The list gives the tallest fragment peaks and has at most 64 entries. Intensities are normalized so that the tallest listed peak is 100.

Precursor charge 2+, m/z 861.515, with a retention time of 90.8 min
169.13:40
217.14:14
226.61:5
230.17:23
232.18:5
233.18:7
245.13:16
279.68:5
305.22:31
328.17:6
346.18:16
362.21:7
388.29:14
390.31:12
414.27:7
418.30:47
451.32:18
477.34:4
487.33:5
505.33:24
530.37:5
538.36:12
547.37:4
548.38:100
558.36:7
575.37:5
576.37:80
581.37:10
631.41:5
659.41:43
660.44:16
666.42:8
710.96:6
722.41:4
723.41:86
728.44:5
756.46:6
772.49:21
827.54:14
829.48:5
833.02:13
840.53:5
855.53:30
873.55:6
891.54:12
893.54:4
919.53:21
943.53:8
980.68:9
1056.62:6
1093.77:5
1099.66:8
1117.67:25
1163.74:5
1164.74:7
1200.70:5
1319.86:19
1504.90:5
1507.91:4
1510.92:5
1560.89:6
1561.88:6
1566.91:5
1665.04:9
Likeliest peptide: [TMTpro]-LYFTNLQSK[TMTpro]
Reliability: highly likely, 90%
Mods: a TMTpro tag on the N-terminus and a TMTpro tag on K9; Matched intensity: 17%
Fragment matches: [(305.22, "cleaved tag"), (390.31, "a1"), (418.30, "b1"), (451.32, "y1"), (538.36, "y2"), (581.37, "b2"), (666.42, "y3"), (728.44, "b3"), (829.48, "b4"), (893.54, "y5"), (943.53, "b5"), (1056.62, "b6")]
Likely co-fragmented peptide: [TMTpro]-LSAM[Oxidation]PVPFTPELK[TMTpro]PK[TMTpro] [z=3] - b2 505.33, y2 548.38, b3 576.37, b4 723.41, b6 919.53, y3 980.68, y4 1093.77, y6 1319.86, y9 1665.04

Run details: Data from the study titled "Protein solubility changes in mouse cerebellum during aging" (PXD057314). The origin of the sample is Mus musculus. The study examines how protein solubility in mouse cerebellum changes with age, profiling soluble and insoluble (insolubilome) tissue fractions. Samples were pooled in one 18-plex TMT set, and each run is one basic pH reverse phase fraction of that pooled mix. Conditions of this sample: run type: fraction series; material: cerebellum; fraction: 42. Proteolysis was carried out with trypsin. Tandem mass spectra were obtained on Orbitrap Exploris 480 by means of HCD fragmentation.